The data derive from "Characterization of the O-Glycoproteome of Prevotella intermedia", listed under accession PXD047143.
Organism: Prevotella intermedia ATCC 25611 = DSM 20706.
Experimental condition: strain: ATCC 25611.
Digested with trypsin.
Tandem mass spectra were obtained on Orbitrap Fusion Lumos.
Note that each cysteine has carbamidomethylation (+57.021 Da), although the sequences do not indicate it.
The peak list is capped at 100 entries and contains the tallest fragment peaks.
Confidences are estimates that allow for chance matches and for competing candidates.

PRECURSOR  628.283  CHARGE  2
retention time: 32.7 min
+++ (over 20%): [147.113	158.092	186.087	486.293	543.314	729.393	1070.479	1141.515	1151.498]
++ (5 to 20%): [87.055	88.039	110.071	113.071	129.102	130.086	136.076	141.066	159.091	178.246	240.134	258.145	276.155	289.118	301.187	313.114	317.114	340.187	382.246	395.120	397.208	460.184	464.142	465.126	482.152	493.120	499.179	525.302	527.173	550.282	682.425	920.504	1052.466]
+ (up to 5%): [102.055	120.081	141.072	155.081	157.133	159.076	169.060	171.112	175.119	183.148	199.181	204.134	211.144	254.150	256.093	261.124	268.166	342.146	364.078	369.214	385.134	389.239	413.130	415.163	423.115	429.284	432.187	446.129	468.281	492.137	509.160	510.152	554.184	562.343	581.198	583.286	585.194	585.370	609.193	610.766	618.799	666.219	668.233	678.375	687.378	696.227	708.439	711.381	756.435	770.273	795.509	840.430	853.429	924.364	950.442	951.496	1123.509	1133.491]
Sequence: NAN(-nh3)DEWGPLEK
Certainty: 70%
Runners-up: none of these, 30%
Peaks accounted for:
  147.113 y1
  276.155 y2
  389.239 y3
  486.293 y4
  543.314 y5
  729.393 y6
  1070.479 y9
  1141.515 y10
  186.087 b2
  527.173 b5
  770.273 b7
  129.102 y1-H2O
  130.086 y1-NH3
  258.145 y2-H2O
  468.281 y4-H2O
  525.302 y5-H2O
  711.381 y6-H2O
  840.430 y7-H2O
  1052.466 y9-H2O
  1123.509 y10-H2O
  169.060 b2-NH3
  509.160 b5-H2O
  696.227 b6-NH3
  87.055 a1
  158.092 a2
  499.179 a5
  155.081 int(GP)
  183.148 int(PL-CO)
  211.144 int(PL)
  268.166 int(GPL)
  340.187 int(PLE)
  397.208 int(GPLE)
  413.130 int(AN(-nh3)DE)
  88.039 imm D
  102.055 imm E
  159.091 imm W